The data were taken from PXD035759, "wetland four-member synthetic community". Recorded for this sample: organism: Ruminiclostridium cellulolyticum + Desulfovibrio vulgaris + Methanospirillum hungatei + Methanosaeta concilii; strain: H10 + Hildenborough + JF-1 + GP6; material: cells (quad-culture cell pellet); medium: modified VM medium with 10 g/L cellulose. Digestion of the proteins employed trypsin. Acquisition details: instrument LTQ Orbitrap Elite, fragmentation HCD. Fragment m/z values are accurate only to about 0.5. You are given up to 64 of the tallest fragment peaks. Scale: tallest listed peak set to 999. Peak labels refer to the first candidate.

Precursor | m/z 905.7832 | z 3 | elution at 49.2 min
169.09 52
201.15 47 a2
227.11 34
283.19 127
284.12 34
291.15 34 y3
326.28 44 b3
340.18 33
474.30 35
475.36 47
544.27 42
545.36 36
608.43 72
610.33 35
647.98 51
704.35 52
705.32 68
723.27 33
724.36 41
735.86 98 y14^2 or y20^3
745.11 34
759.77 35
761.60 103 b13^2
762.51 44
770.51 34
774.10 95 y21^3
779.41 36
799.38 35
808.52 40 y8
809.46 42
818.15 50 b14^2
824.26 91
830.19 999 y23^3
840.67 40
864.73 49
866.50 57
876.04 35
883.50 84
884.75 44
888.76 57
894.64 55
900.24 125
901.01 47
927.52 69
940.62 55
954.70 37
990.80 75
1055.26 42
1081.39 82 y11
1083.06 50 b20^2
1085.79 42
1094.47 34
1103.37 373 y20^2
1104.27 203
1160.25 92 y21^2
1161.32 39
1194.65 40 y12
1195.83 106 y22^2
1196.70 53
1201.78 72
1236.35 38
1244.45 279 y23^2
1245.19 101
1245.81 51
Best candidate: [Formyl]-TVPANPQTHDRYIISADAEGLFSGK - 85%
PTMs: formylation on the N-terminus | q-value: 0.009 | Protein: Major tropism determinant N-terminal domain-containing protein (Ccel_1095, B8HZV4) | Protein's organism: Ruminiclostridium cellulolyticum | Precursor neutral mass: 2714.328 Da | Order not fixed by the main ion series: T1-V2, P6-I13, S15-D17, A18-G20, L21-F22, S23-K25